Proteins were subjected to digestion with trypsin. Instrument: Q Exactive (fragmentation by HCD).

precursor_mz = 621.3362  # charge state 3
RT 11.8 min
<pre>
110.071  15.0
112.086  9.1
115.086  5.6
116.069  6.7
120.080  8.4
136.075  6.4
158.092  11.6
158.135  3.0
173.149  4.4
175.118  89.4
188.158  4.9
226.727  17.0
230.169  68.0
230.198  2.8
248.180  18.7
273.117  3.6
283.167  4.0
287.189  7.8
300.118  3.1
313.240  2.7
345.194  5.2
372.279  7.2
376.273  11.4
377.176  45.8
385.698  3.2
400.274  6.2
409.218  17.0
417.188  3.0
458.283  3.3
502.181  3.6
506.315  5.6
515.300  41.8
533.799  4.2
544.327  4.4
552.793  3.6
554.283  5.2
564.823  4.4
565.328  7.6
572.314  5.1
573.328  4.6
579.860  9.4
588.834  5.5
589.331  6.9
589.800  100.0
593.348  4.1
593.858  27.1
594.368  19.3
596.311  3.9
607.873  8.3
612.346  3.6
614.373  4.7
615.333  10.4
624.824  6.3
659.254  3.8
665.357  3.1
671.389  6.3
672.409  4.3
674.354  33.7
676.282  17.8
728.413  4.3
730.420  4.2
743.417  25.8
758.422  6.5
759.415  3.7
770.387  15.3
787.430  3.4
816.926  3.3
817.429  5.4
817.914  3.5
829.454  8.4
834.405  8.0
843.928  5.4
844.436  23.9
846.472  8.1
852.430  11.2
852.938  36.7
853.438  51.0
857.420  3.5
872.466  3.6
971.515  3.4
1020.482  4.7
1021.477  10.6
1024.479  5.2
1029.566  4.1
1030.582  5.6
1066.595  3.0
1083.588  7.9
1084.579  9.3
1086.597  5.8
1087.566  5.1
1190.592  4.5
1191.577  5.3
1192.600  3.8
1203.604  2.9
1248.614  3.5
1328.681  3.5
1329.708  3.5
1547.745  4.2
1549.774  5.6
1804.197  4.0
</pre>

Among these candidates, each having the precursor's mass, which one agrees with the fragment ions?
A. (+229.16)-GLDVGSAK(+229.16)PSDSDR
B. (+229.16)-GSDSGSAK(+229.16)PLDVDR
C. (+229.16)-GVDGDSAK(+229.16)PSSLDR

Answer: A
b and y ions matched in the spectrum: 18 for A, 4 for B and 5 for C.

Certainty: secure
Peak identities:
- 112.086: imm(R-NH3)
- 158.092: y1-NH3
- 175.118: y1
- 230.169: intact tag
- 273.117: y2-NH3
- 287.189: b1
- 300.118: internal PSD
- 372.279: a2
- 377.176: y3
- 400.274: b2
- 502.181: internal PSDSD
- 515.300: b3
- 552.793: y8(2+)
- 593.858: b8(2+)
- 594.368: b8(2+) 13C
- 596.311: y9(2+)
- 614.373: b4
- 615.333: precursor-H2O(3+)
- 624.824: y10(2+)
- 659.254: y6-NH3
- 665.357: y11-H2O(2+)
- 671.389: b5
- 674.354: y11(2+)
- 676.282: y6
- 730.420: a6
- 743.417: b11(2+)
- 758.422: b6
- 759.415: b6 13C
- 829.454: b7
- 844.436: b13(2+)
- 1087.566: y8-NH3
- 1248.614: y10
- 1329.708: y11-H2O